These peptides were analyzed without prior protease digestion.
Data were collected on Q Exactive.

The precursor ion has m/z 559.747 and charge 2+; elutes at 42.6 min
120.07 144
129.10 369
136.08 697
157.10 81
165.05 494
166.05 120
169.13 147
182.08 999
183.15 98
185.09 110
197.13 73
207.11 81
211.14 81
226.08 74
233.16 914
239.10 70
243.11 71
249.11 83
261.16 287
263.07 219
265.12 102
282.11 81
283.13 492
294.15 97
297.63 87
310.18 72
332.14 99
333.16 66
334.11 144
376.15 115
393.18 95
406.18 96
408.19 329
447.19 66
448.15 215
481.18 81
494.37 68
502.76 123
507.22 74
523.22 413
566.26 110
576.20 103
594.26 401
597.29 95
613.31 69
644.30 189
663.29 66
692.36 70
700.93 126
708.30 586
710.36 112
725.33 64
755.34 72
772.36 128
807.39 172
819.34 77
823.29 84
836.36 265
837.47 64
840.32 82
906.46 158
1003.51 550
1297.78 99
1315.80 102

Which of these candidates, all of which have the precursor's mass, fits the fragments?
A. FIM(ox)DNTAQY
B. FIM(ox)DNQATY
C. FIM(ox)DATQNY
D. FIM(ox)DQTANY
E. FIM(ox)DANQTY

Answer: E (FIM(ox)DANQTY). The b and y ions that match come to 4 for A, 6 for B, 5 for C, 4 for D and 8 for E.

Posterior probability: 99%
Annotated peaks: 136.08 is immonium Y; 182.08 is y(1); 233.16 is a(2); 243.11 is int NQ; 261.16 is b(2); 263.07 is int M(ox)D; 265.12 is y(2)-H2O; 283.13 is y(2); 334.11 is int M(ox)DA; 376.15 is int IM(ox)D; 393.18 is y(3)-H2O; 408.19 is b(3); 447.19 is int IM(ox)DA; 448.15 is int M(ox)DAN; 507.22 is y(4)-H2O; 523.22 is b(4); 566.26 is a(5); 594.26 is b(5); 644.30 is b(6)-CH4SO; 708.30 is b(6); 772.36 is b(7)-CH4SO; 819.34 is b(7)-NH3; 836.36 is b(7); 840.32 is y(7)-H2O